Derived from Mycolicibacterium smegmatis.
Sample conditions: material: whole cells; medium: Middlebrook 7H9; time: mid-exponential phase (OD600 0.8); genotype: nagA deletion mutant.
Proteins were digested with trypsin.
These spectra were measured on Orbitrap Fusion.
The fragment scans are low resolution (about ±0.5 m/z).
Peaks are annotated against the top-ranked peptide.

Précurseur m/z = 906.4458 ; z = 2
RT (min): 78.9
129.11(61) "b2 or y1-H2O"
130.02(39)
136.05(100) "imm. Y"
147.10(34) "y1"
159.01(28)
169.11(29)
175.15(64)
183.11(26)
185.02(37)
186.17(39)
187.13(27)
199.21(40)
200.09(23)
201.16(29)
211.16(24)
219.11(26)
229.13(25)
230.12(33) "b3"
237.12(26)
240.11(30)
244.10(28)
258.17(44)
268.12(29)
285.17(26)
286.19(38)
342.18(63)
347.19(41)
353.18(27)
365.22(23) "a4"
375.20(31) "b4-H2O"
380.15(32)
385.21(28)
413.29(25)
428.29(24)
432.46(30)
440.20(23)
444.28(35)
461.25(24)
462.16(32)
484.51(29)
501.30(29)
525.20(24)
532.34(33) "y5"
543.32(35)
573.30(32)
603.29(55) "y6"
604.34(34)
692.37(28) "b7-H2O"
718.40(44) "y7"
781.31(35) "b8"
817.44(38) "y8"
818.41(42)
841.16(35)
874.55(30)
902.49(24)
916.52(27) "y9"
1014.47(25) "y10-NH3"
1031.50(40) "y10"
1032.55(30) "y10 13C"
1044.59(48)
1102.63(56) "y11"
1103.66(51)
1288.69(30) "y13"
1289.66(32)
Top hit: AGTYMSVADVVDAGSLQK, 99%
Modifications: none | Chemical formula: C77H126N20O28S | Monoisotopic mass: 1810.8771 Da | Matched intensity: 32% | Bond coverage: 10 of 17 | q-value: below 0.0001 | Protein match: Base excision DNA repair protein, HhH-GPD family protein (MSMEG_5156, A0R2L4)